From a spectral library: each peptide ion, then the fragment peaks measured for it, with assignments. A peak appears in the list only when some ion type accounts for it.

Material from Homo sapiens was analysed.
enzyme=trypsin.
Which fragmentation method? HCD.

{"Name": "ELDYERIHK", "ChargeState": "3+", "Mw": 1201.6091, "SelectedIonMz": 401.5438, "mass_to_charge": [102.055,110.072,129.102,130.086,136.076,147.113,215.139,225.123,266.162,284.172,332.698,340.154,341.703,414.230,423.235,471.743,480.749,537.291,564.240,664.387,682.402], "intensity": [144,340,855,512,538,763,196,240,82,77,157,79,164,341,546,586,1000,68,137,66,130], "ion": ["a1","imm H","y1-H2O","y1-NH3","imm Y","y1","a2","b2-H2O","y2-H2O","y2","y5-H2O 2+","b3-H2O","y5 2+","y6-H2O 2+","y6 2+","y7-H2O 2+","y7 2+","y8 2+","int(DYER)","y5-H2O","y5"]}
Certainty: 0.99

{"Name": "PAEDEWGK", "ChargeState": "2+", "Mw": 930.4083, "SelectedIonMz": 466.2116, "mass_to_charge": [102.055,129.102,130.087,141.102,147.113,159.092,169.097,173.092,186.124,187.108,201.086,204.134,227.065,245.076,298.141,316.116,356.110,374.119,390.214,413.166,445.155,501.245,519.256,542.206,634.282,745.312,763.324,834.363], "intensity": [107,315,193,866,253,237,548,34,289,26,54,460,25,109,113,76,29,122,493,167,103,94,190,118,261,183,622,1000], "ion": ["imm E","y1-H2O","y1-NH3","a2","y1","imm W","b2","int(AE-CO)","y2-H2O","y2-NH3","int(AE)","y2","int(ED-H2O)","int(ED)","b3","int(AED)","int(EDE-H2O)","int(EDE)","y3","b4","int(AEDE)","y4-H2O","y4","b5","y5","y6-H2O","y6","y7"]}
Certainty: 0.99

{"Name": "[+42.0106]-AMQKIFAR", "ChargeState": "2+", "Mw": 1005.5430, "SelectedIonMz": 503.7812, "mass_to_charge": [114.055,120.081,158.092,175.119,217.101,219.112,227.084,229.129,245.095,246.156,257.161,260.106,261.159,309.193,317.705,370.245,373.154,373.220,376.197,381.734,393.224,447.254,489.281,494.772,495.265,501.285,506.308,614.332,617.376,634.403,745.435,762.461,876.476,893.502], "intensity": [35,35,69,470,23,21,22,83,192,127,29,266,32,21,36,35,30,99,96,23,527,64,35,21,59,32,924,45,78,1000,250,555,23,106], "ion": ["b1","imm F","y1-NH3","y1","a2","int(FA)","b2-H2O","y2-NH3","b2","y2","int(QK)","int(MQ)","int(IF)","y5-NH3 2+","y5 2+","int(QKI)","b3","y6-NH3 2+","y3-NH3","y6 2+","y3","y7 2+","y4-NH3","precursor-H2O 2+","precursor-NH3 2+","int(MQKI)","y4","b5","y5-NH3","y5","y6-NH3","y6","y7-NH3","y7"]}
Certainty: 0.99